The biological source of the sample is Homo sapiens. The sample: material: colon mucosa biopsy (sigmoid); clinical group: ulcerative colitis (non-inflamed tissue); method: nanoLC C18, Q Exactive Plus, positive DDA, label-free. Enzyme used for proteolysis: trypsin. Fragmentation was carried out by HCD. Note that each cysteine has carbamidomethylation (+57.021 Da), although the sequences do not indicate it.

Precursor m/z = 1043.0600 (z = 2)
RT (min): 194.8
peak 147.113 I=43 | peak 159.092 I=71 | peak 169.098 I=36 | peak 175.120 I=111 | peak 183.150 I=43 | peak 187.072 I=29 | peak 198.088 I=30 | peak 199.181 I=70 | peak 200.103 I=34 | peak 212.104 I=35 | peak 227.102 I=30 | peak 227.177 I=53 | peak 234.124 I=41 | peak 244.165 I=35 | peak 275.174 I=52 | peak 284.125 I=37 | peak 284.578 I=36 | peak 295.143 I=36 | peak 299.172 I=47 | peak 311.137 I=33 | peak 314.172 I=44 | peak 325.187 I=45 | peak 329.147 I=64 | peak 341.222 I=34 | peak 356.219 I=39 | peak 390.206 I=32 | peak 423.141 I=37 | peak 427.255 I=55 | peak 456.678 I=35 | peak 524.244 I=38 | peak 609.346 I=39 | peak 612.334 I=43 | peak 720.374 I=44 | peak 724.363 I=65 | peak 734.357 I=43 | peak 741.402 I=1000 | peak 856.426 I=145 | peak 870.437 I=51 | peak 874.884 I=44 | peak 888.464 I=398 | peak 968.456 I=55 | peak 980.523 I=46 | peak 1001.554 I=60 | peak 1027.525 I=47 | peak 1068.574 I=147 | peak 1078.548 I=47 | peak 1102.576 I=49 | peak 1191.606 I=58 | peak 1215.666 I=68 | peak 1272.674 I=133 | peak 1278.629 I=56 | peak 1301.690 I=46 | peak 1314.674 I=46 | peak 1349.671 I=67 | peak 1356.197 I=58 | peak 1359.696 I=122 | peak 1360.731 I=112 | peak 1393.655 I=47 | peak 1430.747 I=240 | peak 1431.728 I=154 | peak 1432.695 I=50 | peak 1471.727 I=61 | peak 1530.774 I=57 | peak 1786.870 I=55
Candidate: LLEAQVASGFLVDPLNNQR via the M+1 peak (probable, 85%); alternatively LLEAQ(+0.98)VASGFLVDPLNNQR (unlikely, 5%)
Chemical formula: C92H150N26O29 | Calculated monoisotopic mass: 2083.1062 Da | Backbone bonds with an ion: 11 of 18 | Species: Homo sapiens | Measured neutral mass: 2084.105 Da (M+1 peak) | Residues the ladder does not order: Q5-V6, L11-V12, P14-Q18
Peak assignments, taking the likeliest candidate:
* 175.120 = y1
* 741.402 = y6
* 856.426 = y7
* 1068.574 = y9
* 1215.666 = y10
* 1272.674 = y11
* 1359.696 = y12
* 1430.747 = y13
* 227.177 = b2
* 356.219 = b3
* 427.255 = b4
* 724.363 = y6-NH3
* 199.181 = a2
* 200.103 = AQ internal
* 299.172 = AQV internal
* 311.137 = EAQ-H2O internal
* 314.172 = LEA internal
* 325.187 = PLN internal
* 329.147 = EAQ internal